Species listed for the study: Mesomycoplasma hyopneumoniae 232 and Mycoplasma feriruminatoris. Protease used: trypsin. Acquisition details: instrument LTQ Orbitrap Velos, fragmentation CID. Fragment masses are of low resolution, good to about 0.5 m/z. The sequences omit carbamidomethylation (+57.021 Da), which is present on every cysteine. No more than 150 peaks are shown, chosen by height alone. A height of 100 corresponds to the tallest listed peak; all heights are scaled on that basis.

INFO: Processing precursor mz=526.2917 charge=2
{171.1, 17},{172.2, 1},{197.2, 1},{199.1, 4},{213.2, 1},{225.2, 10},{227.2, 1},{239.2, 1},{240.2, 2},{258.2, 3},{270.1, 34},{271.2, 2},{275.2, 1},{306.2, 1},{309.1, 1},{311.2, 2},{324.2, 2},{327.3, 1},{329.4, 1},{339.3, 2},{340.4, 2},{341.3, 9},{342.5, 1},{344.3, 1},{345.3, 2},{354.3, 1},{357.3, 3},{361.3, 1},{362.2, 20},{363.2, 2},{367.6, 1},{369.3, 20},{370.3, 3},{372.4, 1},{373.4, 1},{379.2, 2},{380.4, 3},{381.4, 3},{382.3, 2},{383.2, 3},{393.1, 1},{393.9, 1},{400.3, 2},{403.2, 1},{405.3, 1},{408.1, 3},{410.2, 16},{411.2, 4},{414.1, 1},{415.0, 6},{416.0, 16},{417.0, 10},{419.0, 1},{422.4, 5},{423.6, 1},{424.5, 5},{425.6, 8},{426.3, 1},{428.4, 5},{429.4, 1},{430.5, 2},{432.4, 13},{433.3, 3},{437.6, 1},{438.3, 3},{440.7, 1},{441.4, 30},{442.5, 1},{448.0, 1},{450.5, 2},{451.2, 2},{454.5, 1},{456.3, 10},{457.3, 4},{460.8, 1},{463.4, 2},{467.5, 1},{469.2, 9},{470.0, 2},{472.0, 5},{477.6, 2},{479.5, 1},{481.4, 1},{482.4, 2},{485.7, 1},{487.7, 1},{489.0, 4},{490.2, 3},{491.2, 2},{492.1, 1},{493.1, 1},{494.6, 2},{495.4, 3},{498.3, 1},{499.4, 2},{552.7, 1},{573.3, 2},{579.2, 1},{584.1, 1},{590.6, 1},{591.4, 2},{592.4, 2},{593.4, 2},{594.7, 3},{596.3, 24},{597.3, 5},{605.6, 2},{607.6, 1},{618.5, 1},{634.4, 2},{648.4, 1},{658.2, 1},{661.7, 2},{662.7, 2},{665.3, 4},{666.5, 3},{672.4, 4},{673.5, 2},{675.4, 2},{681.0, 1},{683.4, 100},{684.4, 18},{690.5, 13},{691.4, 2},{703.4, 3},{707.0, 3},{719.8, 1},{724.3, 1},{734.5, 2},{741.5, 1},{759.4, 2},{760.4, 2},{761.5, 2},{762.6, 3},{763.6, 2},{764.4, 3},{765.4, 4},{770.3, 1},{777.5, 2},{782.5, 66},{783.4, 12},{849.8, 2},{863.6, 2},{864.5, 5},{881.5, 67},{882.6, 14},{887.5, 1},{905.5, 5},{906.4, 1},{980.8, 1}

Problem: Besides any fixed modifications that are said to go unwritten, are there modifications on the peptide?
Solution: The answer is no.

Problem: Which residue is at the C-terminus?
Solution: Lysine, K.

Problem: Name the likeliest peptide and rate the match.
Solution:
1) AVVVSAYSQK: very strong, 99%

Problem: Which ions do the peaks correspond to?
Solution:
- y3, 362.2
- y5, 596.3
- y6, 683.4
- y7, 782.5
- y8, 881.5
- y8(2+), 441.4
- b2, 171.1
- b3, 270.1
- b4, 369.3
- b5, 456.3
- b7, 690.5
- b9, 905.5
- y2-NH3, 258.2
- y3-NH3, 345.3
- y6-H2O, 665.3
- y7-H2O, 764.4
- y7-NH3, 765.4
- y8-H2O, 863.6
- y8-NH3, 864.5
- y8-H2O(2+), 432.4
- b5-H2O, 438.3
- b7-H2O, 672.4
- b8-H2O, 759.4
- a4, 341.3
- y3 isotope, 363.2
- b4 isotope, 370.3
- b5 isotope, 457.3
- y5 isotope, 597.3
- b7-H2O isotope, 673.5
- y6 isotope, 684.4
- b7 isotope, 691.4
- y7 isotope, 783.4
- y8 isotope, 882.6
- b9 isotope, 906.4